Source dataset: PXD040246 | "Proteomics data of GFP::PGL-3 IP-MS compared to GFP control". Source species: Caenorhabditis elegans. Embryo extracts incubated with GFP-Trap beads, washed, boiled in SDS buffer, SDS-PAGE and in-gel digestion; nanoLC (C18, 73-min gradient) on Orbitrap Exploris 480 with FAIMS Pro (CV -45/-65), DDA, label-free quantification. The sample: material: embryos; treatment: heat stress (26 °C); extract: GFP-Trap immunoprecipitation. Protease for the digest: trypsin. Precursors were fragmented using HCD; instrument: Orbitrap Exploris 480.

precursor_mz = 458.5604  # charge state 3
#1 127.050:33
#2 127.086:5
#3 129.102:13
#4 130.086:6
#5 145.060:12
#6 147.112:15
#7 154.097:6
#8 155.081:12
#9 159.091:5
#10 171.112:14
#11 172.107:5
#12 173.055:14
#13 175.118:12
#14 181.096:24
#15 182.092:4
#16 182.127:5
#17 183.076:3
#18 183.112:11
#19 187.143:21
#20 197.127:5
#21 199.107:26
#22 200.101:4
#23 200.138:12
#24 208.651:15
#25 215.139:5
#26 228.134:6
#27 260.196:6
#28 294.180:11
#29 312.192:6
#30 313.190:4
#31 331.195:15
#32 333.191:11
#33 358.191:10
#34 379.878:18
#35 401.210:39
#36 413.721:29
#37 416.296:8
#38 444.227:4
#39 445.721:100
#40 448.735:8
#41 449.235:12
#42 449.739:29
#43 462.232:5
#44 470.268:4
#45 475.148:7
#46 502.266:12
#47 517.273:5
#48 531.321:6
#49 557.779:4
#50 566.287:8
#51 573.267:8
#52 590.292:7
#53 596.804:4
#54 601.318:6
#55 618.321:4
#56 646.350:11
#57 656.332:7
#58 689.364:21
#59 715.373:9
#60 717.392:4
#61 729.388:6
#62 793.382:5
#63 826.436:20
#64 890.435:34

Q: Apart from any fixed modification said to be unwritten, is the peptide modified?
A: Yes, it has oxidation on M7.

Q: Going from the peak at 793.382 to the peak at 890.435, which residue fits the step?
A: The separation is 97.053, consistent with proline (P) at residue mass 97.053.

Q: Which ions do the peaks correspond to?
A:
145.060,a2
173.055,b2
175.118,y1
200.138,y3-NH3²⁺
208.651,y3²⁺
294.180,internal PTI-H2O
312.192,internal PTI
401.210,y10³⁺
413.721,y7-CH4SO²⁺
416.296,y3
445.721,y7²⁺
475.148,internal PM[Oxidation]DD
502.266,y8²⁺
531.321,y4
601.318,y10²⁺
646.350,y5
729.388,y6-CH4SO
793.382,y6
826.436,y7-CH4SO
890.435,y7

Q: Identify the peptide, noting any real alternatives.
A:
* GDPTIPM[Oxidation]DDIKR	confident, 99%